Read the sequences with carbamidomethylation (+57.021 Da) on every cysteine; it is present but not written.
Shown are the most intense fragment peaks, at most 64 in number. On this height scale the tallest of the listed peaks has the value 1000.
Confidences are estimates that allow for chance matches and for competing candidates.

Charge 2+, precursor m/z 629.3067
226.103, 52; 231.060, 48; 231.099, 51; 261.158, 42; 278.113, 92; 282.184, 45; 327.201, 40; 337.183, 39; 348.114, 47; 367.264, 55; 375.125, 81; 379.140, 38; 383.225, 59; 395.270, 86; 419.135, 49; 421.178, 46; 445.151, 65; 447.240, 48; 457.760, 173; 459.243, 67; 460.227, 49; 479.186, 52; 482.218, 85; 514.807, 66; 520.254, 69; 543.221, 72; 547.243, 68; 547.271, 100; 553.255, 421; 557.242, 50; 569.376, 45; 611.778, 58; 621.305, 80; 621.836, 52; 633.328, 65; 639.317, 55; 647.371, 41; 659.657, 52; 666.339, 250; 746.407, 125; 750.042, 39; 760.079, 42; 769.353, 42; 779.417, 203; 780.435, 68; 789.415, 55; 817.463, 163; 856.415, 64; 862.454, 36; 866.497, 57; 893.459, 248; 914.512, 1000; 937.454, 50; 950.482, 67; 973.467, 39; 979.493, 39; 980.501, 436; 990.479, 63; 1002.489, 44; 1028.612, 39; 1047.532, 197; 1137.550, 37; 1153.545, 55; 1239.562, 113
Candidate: NYSNLLAFCR
Certainty: secure
Alternative assignments: -
Elemental formula: C55H84N16O16S | Calculated mass: 1256.5972 Da | Cleavages seen: 6 of 9 | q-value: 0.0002 | Protein: Metaxin-2 (MTX2, O75431) | Protein's organism: Homo sapiens | Stretches of unproven order: N1-Y2, F8-R10
Fragment annotation: y3+ at 482.218 | y4+ at 553.255 | y5+ at 666.339 | y6+ at 779.417 | y7+ at 893.459 | y7++ at 447.240 | y8+ at 980.501 | b2+ at 278.113 | b4+ at 479.186 | b3-NH3+ at 348.114 | int. AFC at 379.140

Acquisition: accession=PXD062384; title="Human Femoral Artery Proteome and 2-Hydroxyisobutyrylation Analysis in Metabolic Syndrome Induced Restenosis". Species sampled: Homo sapiens. The sample was digested using trypsin. Spectra from timsTOF Pro. Processing: isotope clusters collapsed and converted to charge 1; other peaks left as measured.